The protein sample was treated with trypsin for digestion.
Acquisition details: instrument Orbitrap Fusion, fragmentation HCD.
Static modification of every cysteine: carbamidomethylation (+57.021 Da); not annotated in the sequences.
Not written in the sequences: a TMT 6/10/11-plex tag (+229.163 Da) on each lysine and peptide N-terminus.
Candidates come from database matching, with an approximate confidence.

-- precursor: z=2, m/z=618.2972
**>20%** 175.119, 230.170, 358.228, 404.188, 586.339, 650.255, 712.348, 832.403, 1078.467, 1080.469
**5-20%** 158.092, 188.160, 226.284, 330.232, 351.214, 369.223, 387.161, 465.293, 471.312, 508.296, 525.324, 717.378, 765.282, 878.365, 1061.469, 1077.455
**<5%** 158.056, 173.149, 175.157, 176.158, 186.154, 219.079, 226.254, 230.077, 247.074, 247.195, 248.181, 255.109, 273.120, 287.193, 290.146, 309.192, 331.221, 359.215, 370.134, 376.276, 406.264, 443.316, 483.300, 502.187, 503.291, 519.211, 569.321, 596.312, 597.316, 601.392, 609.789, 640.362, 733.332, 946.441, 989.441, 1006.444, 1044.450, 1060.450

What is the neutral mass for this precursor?
That works out to 1234.580 Da: (m/z − 1.00728) × 2.

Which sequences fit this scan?
1. QIDMDNDR	0.99

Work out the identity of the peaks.
175.119 (y1+), 290.146 (y2+), 404.188 (y3+), 519.211 (y4+), 650.255 (y5+), 765.282 (y6+), 878.365 (y7+), 358.228 (b1+), 471.312 (b2+), 586.339 (b3+), 717.378 (b4+), 832.403 (b5+), 946.441 (b6+), 1061.469 (b7+), 158.092 (y1-NH3+), 273.120 (y2-NH3+), 387.161 (y3-NH3+), 502.187 (y4-NH3+), 1044.450 (b7-NH3+), 330.232 (a1+), 443.316 (a2+), 609.789 (precursor-NH3++), 219.079 (internal-DM-CO), 230.077 (internal-DN), 247.074 (internal-DM), 230.170 (whole tag)

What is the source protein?
Peptidyl-prolyl cis-trans isomerase FKBP7 (FKBP7, Q9Y680), residues 156 to 163.

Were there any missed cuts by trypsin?
None present.

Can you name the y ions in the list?
y1, y2, y3, y4, y5, y6 and y7.